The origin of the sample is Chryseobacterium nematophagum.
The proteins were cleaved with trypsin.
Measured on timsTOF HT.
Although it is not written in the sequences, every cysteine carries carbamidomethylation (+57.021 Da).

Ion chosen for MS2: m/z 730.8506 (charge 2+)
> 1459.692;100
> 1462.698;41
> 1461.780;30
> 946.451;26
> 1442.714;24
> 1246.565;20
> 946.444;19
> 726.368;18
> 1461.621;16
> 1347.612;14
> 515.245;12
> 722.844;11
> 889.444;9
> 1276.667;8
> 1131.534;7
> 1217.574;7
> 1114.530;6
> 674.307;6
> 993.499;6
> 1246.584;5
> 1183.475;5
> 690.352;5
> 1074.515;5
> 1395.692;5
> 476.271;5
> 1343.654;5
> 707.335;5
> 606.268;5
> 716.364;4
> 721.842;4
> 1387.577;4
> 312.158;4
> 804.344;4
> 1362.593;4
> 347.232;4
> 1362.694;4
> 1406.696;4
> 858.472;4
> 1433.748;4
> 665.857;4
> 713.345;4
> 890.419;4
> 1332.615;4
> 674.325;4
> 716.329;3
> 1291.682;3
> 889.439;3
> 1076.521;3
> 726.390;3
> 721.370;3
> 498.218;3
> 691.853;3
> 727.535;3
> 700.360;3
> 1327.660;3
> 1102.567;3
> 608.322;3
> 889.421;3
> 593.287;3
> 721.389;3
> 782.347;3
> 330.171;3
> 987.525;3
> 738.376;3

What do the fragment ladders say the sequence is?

The 2+ precursor ion, m/z 730.8506, has neutral mass 1459.687 Da.

The y ions, taken from the C-terminus, build up from water plus a proton (19.018):
y ion 347.232: +328.214 = a gap of unknown composition
y ion 476.271: +129.039 = E
y ion 726.368: +250.097 = a gap that may be S + Y (this step gives no order)
y ion 889.421: +163.053 = Y
y ion 946.451: +57.030 = G
y ion 1074.515: +128.064 = Q
y ion 1131.534: +57.019 = G
y ion 1246.565: +115.031 = D
y ion 1347.612: +101.047 = T
The gap from the last y ion to the whole peptide (MH+) is 113.08, which corresponds to L/I

b ions, from the N-terminus, starting at a proton (1.007):
b ion 330.171: +329.164 = a gap of unknown composition
b ion 515.245: +185.074 = a gap that may be A + N, or G + Q (this step gives no order)

Partial sequence: LTDGQGY<gap 250.097>E<gap 328.214>. L is written for L/I.

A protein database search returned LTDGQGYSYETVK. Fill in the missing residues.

250.097: SY, 250.095 by calculation
328.214: TVK, 328.211 by calculation
The peptide's calculated mass is 1459.683 Da.

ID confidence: confident, 99%
Peak labels:
- y(8), 946.451
- y(11), 1246.565
- y(6), 726.368
- y(12), 1347.612
- b(5), 515.245
- y(10), 1131.534
- y(12)(2+), 674.307
- y(9), 1074.515
- y(4), 476.271
- precursor-H2O(2+), 721.842
- b(3)-H2O, 312.158
- b(8)-H2O, 804.344
- y(3), 347.232
- b(5)-NH3, 498.218
- y(7), 889.421
- b(3), 330.171